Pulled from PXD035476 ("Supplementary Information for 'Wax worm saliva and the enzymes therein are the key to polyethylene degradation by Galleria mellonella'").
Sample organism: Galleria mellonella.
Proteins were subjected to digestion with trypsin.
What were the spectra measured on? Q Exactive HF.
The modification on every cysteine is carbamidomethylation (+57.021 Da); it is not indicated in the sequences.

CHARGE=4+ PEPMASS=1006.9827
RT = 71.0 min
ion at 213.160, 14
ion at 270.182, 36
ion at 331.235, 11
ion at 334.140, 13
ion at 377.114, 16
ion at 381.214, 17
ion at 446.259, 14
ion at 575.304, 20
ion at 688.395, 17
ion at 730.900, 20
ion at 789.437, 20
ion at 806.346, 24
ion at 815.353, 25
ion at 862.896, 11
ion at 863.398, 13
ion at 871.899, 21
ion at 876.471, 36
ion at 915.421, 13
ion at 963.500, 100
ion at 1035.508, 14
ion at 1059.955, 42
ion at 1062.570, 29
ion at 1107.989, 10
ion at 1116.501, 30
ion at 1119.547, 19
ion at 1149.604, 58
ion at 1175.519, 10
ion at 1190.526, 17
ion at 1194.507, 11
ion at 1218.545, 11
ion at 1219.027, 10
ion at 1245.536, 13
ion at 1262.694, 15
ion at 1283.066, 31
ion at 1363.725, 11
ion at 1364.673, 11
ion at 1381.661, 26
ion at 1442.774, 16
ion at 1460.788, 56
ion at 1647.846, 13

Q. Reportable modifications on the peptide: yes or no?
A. No, nothing to report.

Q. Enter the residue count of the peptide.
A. 37 amino acid residues.

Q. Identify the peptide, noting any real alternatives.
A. TDDKGVEHYEAGPETISCEIFGEPTLSVSSTLEDALK
Match confidence: 0.99

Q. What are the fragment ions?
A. 963.500 y9; 1149.604 y11; 1460.788 y14; 1059.955 b19^2; 876.471 y8; 1283.066 b23^2; 1116.501 b20^2; 1062.570 y10; 1381.661 y26-H2O^2; 815.353 b15^2; 806.346 b15-H2O^2; 871.899 b16^2; 575.304 y5; 789.437 y7; 730.900 y14^2; 688.395 y6; 377.114 internal SCE; 1442.774 y14-H2O; 1262.694 y12; 446.259 y4; 1245.536 b11; 334.140 internal FGE; 863.398 b16-NH3^2; 915.421 b17^2; 331.235 y3; 1218.545 b22^2; 1363.725 y13; 862.896 b16-H2O^2; 1107.989 b20-NH3^2

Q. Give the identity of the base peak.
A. Ion: y9. m/z: 963.500. Corresponds to the last 9 residues (SSTLEDALK), charge 1+.

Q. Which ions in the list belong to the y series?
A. y3, y4, y5, y6, y7, y8, y9, y10, y11, y12, y13 and y14.

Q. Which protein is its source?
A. Juvenile hormone-binding protein (LOC113509668, A0A6J1W7X0), residues 154 to 190; the same sequence is also encoded elsewhere (other genes: 1).

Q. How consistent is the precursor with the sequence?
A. The mass error is +5.8 ppm, as the calculated m/z is 1006.9769.